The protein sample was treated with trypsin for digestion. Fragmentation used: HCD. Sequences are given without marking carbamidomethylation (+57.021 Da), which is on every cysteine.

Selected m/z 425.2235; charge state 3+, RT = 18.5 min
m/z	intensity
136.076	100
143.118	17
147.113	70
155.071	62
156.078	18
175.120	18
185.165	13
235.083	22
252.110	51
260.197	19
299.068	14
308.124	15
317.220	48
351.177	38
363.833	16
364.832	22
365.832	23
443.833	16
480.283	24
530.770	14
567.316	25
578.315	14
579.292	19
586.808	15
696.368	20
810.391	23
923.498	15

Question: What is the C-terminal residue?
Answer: Lysine, K.

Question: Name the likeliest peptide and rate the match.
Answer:
- VNHINESYGIK: 99%

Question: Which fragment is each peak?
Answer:
147.113: y1 +K
260.197: y2 +I
317.220: y3 +G
480.283: y4 +Y
567.316: y5 +S
696.368: y6 +E
810.391: y7 +N
923.498: y8 +I
530.770: y9++ +H
351.177: b3 +VNH
578.315: b5 +IN
579.292: y10-NH3++
252.110: int NH
308.124: int SYG
136.076: Y immonium

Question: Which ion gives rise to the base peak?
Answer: m/z 136.076, ion Y immonium, the immonium ion of tyrosine.

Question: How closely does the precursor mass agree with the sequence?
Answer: The expected m/z is 425.2227, making the error +1.9 ppm.

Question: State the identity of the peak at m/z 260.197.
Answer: m/z 260.197 = y2; the last 2 residues (IK), charge 1+.